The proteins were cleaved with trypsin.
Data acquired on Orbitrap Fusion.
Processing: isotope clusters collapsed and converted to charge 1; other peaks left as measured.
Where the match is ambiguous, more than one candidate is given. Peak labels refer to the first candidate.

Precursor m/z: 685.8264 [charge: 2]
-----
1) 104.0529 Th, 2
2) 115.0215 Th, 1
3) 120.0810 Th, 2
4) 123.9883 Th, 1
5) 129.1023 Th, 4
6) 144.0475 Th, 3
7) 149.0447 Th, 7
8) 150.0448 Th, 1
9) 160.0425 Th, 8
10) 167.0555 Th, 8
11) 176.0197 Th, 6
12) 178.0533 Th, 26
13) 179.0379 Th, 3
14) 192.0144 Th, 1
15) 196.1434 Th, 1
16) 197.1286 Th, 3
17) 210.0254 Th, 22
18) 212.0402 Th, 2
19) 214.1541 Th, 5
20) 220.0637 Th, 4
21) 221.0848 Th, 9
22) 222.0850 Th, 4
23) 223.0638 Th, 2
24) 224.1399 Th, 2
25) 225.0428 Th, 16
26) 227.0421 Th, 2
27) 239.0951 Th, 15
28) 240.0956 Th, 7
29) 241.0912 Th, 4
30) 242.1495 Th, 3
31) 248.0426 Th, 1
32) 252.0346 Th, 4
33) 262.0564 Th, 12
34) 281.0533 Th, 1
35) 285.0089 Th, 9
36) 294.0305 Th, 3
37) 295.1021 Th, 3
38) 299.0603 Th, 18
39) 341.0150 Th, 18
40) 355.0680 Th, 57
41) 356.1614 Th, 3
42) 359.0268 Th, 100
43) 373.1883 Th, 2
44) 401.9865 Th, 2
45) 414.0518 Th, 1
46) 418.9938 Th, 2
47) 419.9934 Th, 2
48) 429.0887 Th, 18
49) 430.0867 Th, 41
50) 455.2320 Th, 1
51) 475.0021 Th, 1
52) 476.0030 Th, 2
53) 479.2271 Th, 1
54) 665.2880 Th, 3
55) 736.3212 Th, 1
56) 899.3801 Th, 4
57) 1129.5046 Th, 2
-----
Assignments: y4 479.23, y6 665.29, y7 736.32, y8 899.38, y10 1129.50, b2 242.15, b3 373.19, y1-H2O 129.10, b2-H2O 224.14, b3-NH3 356.16, b4-NH3 455.23, a2 214.15, immonium M 104.05
Likeliest peptide: QLMVYAGESNMK (confidence 90%)
Modifications: none
Molecular formula: C58H95N15O19S2
Calculated mass: 1369.6370 Da
Matched intensity: 7%
Backbone bonds with an ion: 6 of 11
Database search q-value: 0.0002
Measured neutral mass: 1369.638 Da
Order not fixed by the main ion series: Q1-L2, G7-E8, S9-K12